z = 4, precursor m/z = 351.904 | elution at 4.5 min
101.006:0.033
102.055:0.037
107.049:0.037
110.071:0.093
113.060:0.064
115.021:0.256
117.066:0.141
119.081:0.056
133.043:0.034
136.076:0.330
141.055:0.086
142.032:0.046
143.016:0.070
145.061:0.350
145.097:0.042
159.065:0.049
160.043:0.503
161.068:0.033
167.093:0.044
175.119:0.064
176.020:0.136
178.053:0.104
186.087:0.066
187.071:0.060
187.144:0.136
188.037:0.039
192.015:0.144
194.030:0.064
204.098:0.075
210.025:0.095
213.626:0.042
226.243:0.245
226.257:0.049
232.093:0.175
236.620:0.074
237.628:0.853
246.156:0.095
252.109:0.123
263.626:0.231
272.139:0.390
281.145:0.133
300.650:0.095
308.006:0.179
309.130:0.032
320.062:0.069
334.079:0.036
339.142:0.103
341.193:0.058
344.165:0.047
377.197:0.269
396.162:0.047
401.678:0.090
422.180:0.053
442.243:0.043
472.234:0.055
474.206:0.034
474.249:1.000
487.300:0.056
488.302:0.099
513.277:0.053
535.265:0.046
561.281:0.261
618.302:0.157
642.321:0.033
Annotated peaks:
  102.055 Imm-E
  110.071 Imm-H
  133.043 Imm-C(cam)
  136.076 Imm-Y
  161.068 b(3)-H2O 2+
  252.109 b(2)
  339.142 b(3)
  341.193 y(2)
  401.678 y(6) 2+
  442.243 y(3)
  513.277 y(4)
  642.321 y(5)
Sequences that fit:
#1 HNSYTC[Carbamidomethyl]EATH[Carbamidomethyl]K, probability 35%
Neutral mass: 1403.587 Da

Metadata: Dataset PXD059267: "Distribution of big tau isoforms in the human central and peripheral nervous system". Origin (species): Homo sapiens. The study maps the distribution of big tau, a longer tau isoform containing exon 4a-long of MAPT, across human central and peripheral nervous tissues by mass spectrometry. These runs analyse tryptic digests of human spinal cord, sciatic nerve and brain tissue to confirm the big tau sequence. Proteins were cut into peptides with trypsin. Instrument: Orbitrap Exploris 480; fragmentation: HCD.